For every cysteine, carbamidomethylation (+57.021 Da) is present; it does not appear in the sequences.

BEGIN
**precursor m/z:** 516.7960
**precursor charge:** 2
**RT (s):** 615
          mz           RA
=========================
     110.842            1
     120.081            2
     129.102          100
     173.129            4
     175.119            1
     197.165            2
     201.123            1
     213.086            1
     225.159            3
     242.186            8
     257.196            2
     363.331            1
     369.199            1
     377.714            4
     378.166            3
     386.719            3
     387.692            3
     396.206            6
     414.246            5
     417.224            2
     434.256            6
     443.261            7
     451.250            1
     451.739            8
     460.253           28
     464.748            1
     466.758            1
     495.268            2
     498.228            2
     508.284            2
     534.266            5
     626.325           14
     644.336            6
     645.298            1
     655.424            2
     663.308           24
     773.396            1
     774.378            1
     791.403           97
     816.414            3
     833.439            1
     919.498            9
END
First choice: LKKERPDF
Confidence: 99%
Alternative assignments: none
PTMs: none
Intensity explained: 58%
Bond coverage: 6 of 7
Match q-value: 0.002
Species: Homo sapiens
Residues the ladder does not order: P6-D7
Marked peaks: 120.081 = Imm-F | 213.086 = internal PD | 225.159 = b2-NH3 | 242.186 = b2 | 257.196 = internal KK | 378.166 = y3 | 387.692 = y6-NH3²⁺ | 396.206 = y6²⁺ | 414.246 = internal KER | 434.256 = b7²⁺ | 451.250 = y7-H2O²⁺ | 451.739 = y7-NH3²⁺ | 460.253 = y7²⁺ | 498.228 = internal ERPD | 508.284 = p-NH3²⁺ | 534.266 = y4 | 645.298 = y5-H2O | 655.424 = b5 | 663.308 = y5 | 773.396 = y6-H2O | 774.378 = y6-NH3 | 791.403 = y6 | 919.498 = y7

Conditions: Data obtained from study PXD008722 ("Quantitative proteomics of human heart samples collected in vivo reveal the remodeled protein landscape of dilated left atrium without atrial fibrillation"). The sample was taken from Homo sapiens. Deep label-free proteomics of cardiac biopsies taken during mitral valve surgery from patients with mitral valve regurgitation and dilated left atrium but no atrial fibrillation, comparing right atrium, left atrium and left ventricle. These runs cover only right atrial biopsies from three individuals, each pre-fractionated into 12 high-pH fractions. Experimental condition: material: right atrium biopsy; clinical group: mitral valve regurgitation; fraction: 7. For digestion, trypsin was used. Precursors were fragmented using HCD; instrument: Q Exactive.